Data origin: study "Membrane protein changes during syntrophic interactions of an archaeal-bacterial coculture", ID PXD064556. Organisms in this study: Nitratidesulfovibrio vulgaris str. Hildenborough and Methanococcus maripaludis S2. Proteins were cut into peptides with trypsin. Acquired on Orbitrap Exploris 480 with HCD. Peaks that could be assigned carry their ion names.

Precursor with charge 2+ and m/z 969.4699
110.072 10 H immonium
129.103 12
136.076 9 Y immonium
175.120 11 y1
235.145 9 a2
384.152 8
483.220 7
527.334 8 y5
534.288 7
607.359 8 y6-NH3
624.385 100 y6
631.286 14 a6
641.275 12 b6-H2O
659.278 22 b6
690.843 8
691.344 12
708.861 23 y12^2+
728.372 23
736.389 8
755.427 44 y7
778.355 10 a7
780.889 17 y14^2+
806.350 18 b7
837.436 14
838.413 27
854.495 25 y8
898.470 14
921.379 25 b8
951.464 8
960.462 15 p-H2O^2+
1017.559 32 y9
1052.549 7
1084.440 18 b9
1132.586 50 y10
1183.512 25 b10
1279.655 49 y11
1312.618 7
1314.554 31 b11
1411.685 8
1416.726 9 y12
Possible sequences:
1) YVDGSHFDYVMPPAIAR, high
Modifications: none
Calculated monoisotopic mass: 1936.9142 Da
Mass error: +5.7 ppm
Bond coverage: 10 of 16
Species: Nitratidesulfovibrio vulgaris
Stretches of unproven order: Y1-D3, G4-S5, P13-A16
Likely also present: NKIEGELNPGDNVIVMEDVTTTGGSVSK (3+), giving 534.288: y6 | 736.389: y8 | 837.436: y9 | 898.470: b8 | 1052.549: b10